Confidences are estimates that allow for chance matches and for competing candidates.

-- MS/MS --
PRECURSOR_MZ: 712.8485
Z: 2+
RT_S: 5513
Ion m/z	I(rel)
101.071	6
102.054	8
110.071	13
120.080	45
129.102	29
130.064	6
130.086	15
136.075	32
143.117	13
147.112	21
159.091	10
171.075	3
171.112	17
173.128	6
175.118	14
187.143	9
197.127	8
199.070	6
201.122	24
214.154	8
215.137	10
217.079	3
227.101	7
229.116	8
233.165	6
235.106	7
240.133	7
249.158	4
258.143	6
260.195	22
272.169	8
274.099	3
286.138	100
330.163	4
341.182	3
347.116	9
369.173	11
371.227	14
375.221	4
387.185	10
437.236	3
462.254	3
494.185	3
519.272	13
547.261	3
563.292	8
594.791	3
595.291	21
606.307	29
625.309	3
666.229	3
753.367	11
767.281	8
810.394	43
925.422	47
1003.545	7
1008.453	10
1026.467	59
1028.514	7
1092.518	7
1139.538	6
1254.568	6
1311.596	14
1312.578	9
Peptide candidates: {"LGDLTDGFSGSDIK": "confident, 99%"}
PTMs: none; Calculated monoisotopic mass: 1423.6831 Da; Mass error: -0.5 ppm; Matched intensity: 71%; Observed mass: 1423.682 Da; Order not shown by the fragments: none
Explained peaks: 147.112 = y1, 260.195 = y2, 375.221 = y3, 462.254 = y4, 519.272 = y5, 606.307 = y6, 753.367 = y7, 810.394 = y8, 925.422 = y9, 1026.467 = y10, 1139.538 = y11, 1254.568 = y12, 1311.596 = y13, 171.112 = b2, 286.138 = b3, 129.102 = y1-H2O, 130.086 = y1-NH3, 1008.453 = y10-H2O, 143.117 = a2, 258.143 = a3, 187.143 = LT-CO internal, 197.127 = LT-H2O internal, 199.070 = TD-H2O internal, 201.122 = DL-CO internal, 215.137 = LT internal, 217.079 = TD internal, 229.116 = DL internal, 235.106 = FS internal, 274.099 = TDG internal, 330.163 = DLT internal, 347.116 = SGSD internal, 387.185 = GDLT internal, 120.080 = imm F

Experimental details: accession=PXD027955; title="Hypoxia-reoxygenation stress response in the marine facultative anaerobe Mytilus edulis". Organism: Mytilus edulis. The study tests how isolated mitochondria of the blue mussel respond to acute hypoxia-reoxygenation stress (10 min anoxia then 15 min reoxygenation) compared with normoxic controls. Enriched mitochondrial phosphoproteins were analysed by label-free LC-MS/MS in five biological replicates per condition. Sample details: material: digestive gland mitochondria; extract: phosphoprotein enrichment; treatment: hypoxia-reoxygenation (10 min anoxia, 15 min reoxygenation). Proteins were subjected to digestion with trypsin. Instrument of acquisition: Q Exactive.